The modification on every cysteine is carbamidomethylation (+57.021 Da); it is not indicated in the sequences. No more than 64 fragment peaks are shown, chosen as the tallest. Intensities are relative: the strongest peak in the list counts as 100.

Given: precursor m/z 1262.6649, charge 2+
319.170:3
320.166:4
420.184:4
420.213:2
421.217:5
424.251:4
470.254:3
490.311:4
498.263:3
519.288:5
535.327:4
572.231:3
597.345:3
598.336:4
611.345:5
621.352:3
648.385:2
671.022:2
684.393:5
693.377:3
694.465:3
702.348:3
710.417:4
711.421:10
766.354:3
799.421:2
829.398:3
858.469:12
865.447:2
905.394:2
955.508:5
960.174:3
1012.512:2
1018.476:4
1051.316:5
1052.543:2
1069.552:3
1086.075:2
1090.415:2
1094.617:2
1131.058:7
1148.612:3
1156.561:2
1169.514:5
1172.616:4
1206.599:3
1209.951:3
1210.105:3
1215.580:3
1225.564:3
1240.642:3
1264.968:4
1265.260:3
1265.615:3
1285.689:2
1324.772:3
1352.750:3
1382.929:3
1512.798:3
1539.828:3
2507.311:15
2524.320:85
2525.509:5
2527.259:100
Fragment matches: 319.170: y3, 420.213: y4, 470.254: b4, 519.288: y5, 684.393: b6, 799.421: b7, 858.469: y8, 955.508: b9, 1012.512: b10, 1052.543: b11-NH3, 1069.552: b11, 1285.689: y13, 1352.750: b14, 1512.798: y16, 2524.320: prec
Putative peptide: EIINTIDGVGGLGIGEGAPEIVTGSR (highly likely, 90%)
Molecular formula: C108H182N30O39
Calculated mass: 2523.3180 Da
Error: -1.1 ppm
Explained intensity: 33%
Cleavages seen: 12 of 25
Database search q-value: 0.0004
Residues whose order the peaks leave open: E1-N4, T5-I6, G8-V9, L12-G13, G15-A18, P19-I21, G24-R26

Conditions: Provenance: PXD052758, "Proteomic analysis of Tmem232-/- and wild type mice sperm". The sample was sourced from Mus musculus. Experimental condition: material: sperm from caudal epididymis; time: 8 weeks old; multiplexed genotypes: Tmem232 knockout and wild type. Enzyme: trypsin. The instrument in this experiment was timsTOF Pro. Fragment m/z values are singly charged equivalents where a charge could be assigned, and as recorded otherwise.